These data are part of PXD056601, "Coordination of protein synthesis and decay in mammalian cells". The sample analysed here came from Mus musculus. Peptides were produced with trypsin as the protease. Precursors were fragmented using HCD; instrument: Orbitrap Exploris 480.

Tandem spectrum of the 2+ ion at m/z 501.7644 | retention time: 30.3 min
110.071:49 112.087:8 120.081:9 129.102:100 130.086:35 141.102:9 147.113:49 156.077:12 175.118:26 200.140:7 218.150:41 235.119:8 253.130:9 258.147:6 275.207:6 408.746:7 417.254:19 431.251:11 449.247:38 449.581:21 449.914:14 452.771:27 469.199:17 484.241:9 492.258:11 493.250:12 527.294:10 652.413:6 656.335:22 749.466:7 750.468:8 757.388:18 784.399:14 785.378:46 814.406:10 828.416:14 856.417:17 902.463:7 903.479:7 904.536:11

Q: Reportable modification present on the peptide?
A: No, none to report.

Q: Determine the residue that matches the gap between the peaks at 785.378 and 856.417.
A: The interval measures 71.039 and matches alanine (A), residue mass 71.037.

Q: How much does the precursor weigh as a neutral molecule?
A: It is 1001.514 Da, since (m/z − 1.00728) × 2 gives that value.

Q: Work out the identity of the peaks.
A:
y1+: 147.113
y2+: 218.150
b4+: 527.294
b5+: 656.335
b6+: 785.378
b7+: 856.417
y1-H2O+: 129.102
y1-NH3+: 130.086
y2-H2O+: 200.140
y7-H2O+: 828.416
a6+: 757.388
parent-NH3++: 493.250
imm(R-NH3): 112.087

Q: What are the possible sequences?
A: RLQEEEAK
Certainty: very likely
Alternatives: none close

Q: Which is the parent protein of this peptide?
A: Filamin A-interacting protein 1-like (Filip1l, Q6P6L0), residues 702 to 709.